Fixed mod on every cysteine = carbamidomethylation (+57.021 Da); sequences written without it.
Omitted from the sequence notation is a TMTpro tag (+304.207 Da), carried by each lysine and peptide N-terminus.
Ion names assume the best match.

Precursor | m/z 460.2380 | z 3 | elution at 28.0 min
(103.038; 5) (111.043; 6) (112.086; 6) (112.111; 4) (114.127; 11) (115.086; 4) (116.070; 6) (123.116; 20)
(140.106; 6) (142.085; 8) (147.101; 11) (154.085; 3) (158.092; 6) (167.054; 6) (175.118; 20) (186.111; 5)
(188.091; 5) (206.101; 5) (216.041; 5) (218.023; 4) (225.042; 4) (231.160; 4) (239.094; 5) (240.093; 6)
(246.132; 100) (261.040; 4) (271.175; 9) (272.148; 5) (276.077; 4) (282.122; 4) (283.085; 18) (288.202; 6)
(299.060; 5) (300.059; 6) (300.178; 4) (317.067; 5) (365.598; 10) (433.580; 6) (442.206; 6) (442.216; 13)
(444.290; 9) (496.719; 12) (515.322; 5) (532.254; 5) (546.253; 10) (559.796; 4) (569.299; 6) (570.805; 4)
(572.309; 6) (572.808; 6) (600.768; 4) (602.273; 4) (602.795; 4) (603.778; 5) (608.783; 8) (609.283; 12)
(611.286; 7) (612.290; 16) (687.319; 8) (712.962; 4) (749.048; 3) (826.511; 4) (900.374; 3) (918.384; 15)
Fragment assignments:
112.086 R-17 immonium
158.092 y1-17
175.118 y1
216.041 Y(ph) immonium
231.160 b1(2+)
271.175 y2-17
288.202 y2
444.290 y4
496.719 b5(2+)
515.322 b2-17
546.253 b6(2+)
602.795 b7(2+)
687.319 y5
918.384 y7
Rank 1: RACY[Phospho]GVLR (prob. 0.99)
Modifications: phosphorylation on Y4 | Taxon: Homo sapiens | Observed mass: 1377.692 Da

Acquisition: Sample source (organism): Homo sapiens. Sample conditions: strain: SU.86.86; material: pancreatic cancer cells. Proteolysis: trypsin. Mass spectrometer Orbitrap Exploris 480, fragmentation HCD.